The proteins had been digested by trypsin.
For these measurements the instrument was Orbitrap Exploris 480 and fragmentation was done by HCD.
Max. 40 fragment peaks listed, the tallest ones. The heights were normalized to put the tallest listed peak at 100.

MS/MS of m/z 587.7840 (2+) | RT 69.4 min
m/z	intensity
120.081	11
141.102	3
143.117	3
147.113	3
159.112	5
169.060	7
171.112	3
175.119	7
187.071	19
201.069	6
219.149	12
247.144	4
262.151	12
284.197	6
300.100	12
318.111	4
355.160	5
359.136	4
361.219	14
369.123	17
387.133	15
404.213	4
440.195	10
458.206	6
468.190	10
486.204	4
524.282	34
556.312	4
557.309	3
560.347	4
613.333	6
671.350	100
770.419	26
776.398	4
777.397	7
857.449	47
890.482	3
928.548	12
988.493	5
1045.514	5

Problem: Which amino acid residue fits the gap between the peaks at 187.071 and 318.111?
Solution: The distance between the peaks is 131.040, which fits the residue mass of methionine (M), 131.040.

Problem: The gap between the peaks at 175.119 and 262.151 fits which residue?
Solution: Observed 87.032, residue mass 87.032, matched to serine (S).

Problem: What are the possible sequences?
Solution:
  EGMSVFYVSR [0.99]

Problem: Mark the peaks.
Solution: 120.081 imm(F), 169.060 b2-H2O+, 175.119 y1+, 187.071 b2+, 219.149 internal VF-CO, 247.144 internal VF, 262.151 y2+, 300.100 b3-H2O+, 318.111 b3+, 361.219 y3+, 387.133 b4-H2O+, 486.204 b5-H2O+, 524.282 y4+, 671.350 y5+, 770.419 y6+, 857.449 y7+, 988.493 y8+, 1045.514 y9+

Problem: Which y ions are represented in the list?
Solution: y1, y2, y3, y4, y5, y6, y7, y8 and y9.

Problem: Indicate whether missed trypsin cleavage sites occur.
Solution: None were missed.

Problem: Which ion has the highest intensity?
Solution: m/z 671.350 is y5+: the last 5 residues (FYVSR), charge 1+.

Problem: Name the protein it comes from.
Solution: Long-chain-fatty-acid--CoA ligase (Slc27a2, Q66HN6), residues 175 to 184.